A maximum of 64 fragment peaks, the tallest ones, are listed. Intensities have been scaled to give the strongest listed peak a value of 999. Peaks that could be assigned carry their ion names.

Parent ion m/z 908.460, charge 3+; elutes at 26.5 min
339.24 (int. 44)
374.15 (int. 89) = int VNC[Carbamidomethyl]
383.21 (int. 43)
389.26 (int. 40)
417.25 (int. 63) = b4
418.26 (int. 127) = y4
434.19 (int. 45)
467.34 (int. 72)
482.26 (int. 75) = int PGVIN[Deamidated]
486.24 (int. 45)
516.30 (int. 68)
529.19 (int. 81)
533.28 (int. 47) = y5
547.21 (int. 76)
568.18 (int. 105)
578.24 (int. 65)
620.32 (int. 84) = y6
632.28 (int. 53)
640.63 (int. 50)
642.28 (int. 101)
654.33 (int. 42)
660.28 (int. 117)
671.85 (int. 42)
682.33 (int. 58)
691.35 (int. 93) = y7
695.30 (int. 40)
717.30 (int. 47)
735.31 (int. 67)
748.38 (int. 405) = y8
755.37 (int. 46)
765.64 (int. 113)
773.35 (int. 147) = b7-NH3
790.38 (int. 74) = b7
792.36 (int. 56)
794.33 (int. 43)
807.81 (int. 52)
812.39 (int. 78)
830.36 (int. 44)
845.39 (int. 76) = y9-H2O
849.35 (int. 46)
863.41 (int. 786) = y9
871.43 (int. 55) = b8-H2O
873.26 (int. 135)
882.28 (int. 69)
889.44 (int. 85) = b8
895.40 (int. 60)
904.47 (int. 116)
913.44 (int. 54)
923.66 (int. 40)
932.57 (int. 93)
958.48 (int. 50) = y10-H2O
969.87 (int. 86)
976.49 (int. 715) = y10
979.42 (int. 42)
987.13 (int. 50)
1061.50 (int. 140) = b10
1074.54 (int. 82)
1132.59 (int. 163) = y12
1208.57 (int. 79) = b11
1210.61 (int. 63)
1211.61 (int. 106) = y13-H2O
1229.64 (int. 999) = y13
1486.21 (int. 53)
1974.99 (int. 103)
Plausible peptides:
1. LVGFVNC[Carbamidomethyl]VDGFTGQPGVIN[Deamidated]GASDTIGK 0.99
Elemental formula: C119H187N31O40S; Backbone bonds with an ion: 14 of 26; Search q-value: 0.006; Measured neutral mass: 2722.358 Da; Residues the ladder does not order: L1-F4, V5-C7, D9-G10, T12-Q14, G16-V17, T24-K27

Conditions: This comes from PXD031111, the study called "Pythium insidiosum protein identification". The material is from Pythium sp. PV So7. enzyme=trypsin. The instrument used was Bruker Daltonics micrOTOF series.